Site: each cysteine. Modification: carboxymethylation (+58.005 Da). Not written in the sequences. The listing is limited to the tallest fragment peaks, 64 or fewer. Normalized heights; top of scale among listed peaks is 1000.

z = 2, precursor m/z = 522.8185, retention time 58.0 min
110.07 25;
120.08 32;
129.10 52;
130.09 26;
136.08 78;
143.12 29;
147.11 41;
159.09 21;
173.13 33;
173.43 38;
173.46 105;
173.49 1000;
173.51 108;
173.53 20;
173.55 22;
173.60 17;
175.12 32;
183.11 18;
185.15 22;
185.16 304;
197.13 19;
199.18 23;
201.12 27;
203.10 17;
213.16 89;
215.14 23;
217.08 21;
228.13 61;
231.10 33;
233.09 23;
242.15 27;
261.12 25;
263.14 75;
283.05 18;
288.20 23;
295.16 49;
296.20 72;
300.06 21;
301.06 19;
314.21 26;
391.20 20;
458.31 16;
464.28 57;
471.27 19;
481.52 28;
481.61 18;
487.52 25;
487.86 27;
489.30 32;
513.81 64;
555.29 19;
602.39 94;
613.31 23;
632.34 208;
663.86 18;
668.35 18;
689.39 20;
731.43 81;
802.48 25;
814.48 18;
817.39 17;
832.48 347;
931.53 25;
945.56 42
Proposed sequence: VLTELTQLK
How sure: 0.99
PTMs: none; Formula: C47H85N11O15; Error: -0.2 ppm; Share of listed intensity explained: 33%; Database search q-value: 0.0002; Observed mass: 1043.622 Da; Order not fixed by the main ion series: T6-L8
Fragment ions: [(129.10, "y1-H2O"), (130.09, "y1-NH3"), (147.11, "y1"), (185.16, "a2"), (213.16, "b2"), (296.20, "b3-H2O"), (314.21, "b3"), (464.28, "y8-H2O++"), (489.30, "y4"), (513.81, "parent-H2O++"), (602.39, "y5"), (731.43, "y6"), (832.48, "y7"), (945.56, "y8")]

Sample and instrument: Species sampled: Sus scrofa. The sample: material: vocal fold; treatment: decellularized. The protein sample was treated with trypsin for digestion. Mass spectrometer used: Orbitrap Fusion.